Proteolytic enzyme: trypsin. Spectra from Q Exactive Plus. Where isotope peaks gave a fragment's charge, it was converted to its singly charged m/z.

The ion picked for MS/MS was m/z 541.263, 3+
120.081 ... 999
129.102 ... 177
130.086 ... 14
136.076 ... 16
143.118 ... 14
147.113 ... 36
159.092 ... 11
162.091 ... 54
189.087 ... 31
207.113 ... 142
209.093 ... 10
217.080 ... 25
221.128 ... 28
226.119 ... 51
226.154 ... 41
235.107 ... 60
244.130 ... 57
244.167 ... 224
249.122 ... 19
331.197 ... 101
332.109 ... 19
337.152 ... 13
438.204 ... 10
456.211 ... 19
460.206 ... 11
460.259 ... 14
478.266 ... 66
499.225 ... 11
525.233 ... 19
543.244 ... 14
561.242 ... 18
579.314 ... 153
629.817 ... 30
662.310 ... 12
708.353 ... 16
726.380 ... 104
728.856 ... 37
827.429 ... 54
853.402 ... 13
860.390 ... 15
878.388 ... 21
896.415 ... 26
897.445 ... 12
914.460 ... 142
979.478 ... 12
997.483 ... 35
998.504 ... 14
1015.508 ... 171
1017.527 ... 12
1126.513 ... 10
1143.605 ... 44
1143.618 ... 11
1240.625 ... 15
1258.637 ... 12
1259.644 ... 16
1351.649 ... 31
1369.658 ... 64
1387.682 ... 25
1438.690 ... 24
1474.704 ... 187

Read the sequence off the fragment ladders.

The precursor, m/z 541.263 with charge state 3+, has neutral mass 1620.767 Da.

y series read C-terminus first; origin at water plus a proton (19.018):
y1 147.113: +128.095 = K
y2 244.167: +97.054 = P
y3 331.197: +87.030 = S
y4 478.266: +147.069 = F
y5 579.314: +101.048 = T
y6 726.380: +147.066 = F
y7 827.429: +101.049 = T
y8 914.460: +87.031 = S
y9 1015.508: +101.048 = T
y10 1143.605: +128.097 = K
y11 1258.637: +115.032 = D
y12 1387.682: +129.045 = E
y13 1474.704: +87.022 = S
MH+ - last y ion: 147.07 = F

FSEDKTSTFTFSPK is the matched peptide, and its calculated mass is 1620.767 Da.

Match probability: 99%
Labelled peaks:
Imm-F: 120.08
y2: 244.17
y13: 1474.70
y1-H2O: 129.10
y9: 1015.51
y5: 579.31
a2: 207.11
y8: 914.46
y6: 726.38
y3: 331.20
y4: 478.27
y12-H2O: 1369.66
b2: 235.11
internal-DK: 244.13
y7: 827.43
y10: 1143.61
y2-H2O: 226.15
y13-H2O^2: 728.86
y1: 147.11
internal-TS: 189.09
y11^2: 629.82
internal-TF-CO: 221.13
internal-SE: 217.08
y12: 1387.68
b8-H2O: 878.39
internal-TF: 249.12
internal-SED: 332.11
y11 13C: 1259.64
y11-H2O: 1240.63
y1-NH3: 130.09
y4-H2O: 460.26
y11: 1258.64
internal-SEDK: 460.21
b10-H2O: 1126.51